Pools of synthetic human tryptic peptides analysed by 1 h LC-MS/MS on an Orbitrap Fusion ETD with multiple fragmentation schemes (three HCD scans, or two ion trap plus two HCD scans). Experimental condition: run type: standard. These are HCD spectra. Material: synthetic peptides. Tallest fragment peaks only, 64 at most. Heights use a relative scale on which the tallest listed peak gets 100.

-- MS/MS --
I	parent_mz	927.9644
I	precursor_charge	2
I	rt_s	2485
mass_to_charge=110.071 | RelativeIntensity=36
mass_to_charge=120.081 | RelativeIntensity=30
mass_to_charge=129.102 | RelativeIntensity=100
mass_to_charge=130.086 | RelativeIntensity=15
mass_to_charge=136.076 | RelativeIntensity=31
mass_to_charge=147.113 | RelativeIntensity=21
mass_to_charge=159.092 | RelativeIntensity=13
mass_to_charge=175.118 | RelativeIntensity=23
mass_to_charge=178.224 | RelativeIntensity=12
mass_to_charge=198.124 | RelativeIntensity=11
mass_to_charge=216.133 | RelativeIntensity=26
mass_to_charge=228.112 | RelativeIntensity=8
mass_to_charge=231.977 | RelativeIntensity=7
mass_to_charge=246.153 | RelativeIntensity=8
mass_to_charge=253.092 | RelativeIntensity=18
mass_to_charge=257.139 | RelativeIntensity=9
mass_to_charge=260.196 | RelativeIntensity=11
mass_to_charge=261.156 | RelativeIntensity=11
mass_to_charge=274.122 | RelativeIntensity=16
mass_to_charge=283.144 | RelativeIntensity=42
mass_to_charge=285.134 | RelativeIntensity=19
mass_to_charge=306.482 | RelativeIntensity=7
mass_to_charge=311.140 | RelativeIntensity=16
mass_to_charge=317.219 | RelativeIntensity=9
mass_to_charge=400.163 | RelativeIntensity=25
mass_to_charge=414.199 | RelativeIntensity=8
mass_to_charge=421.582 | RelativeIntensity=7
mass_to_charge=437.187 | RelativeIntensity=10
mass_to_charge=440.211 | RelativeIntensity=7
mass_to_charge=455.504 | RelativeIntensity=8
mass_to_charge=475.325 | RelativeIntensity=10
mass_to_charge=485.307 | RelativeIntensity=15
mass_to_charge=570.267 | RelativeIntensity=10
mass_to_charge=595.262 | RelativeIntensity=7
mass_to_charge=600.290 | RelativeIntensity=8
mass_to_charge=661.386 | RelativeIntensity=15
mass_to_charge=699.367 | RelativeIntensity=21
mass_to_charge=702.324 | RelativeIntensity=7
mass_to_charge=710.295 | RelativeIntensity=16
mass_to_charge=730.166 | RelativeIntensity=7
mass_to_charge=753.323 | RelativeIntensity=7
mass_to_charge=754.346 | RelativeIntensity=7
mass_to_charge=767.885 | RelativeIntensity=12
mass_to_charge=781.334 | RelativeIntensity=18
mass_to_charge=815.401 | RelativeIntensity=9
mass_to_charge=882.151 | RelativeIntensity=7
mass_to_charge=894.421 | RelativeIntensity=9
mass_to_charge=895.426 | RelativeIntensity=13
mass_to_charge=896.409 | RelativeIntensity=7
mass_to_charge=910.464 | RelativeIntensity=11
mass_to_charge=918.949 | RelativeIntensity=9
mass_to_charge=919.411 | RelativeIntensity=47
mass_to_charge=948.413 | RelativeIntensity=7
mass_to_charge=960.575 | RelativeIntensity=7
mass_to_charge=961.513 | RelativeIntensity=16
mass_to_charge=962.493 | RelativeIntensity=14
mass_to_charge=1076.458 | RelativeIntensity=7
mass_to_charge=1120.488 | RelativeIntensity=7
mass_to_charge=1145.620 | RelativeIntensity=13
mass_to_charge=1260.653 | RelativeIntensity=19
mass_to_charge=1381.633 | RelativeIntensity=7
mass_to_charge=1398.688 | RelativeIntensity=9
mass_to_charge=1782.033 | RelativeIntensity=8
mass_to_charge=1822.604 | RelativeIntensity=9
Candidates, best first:
#1 YFFHDAINWGESKIK	high
Backbone bonds with an ion: 10 of 14
Neutral mass: 1853.914 Da
Stretches of unproven order: Y1-F2, N8-W9, G10-E11, S12-K13
Ion assignments: 147.113: y1+, 260.196: y2+, 475.325: y4+, 661.386: y6+, 961.513: y8+, 1145.620: y10+, 1260.653: y11+, 699.367: y12++, 311.140: b2+, 595.262: b4+, 710.295: b5+, 781.334: b6+, 894.421: b7+, 129.102: y1-H2O+, 130.086: y1-NH3+, 283.144: a2+, 918.949: prec-H2O++, 400.163: int FHD, 414.199: int DAIN, 110.071: immonium H, 120.081: immonium F, 136.076: immonium Y, 159.092: immonium W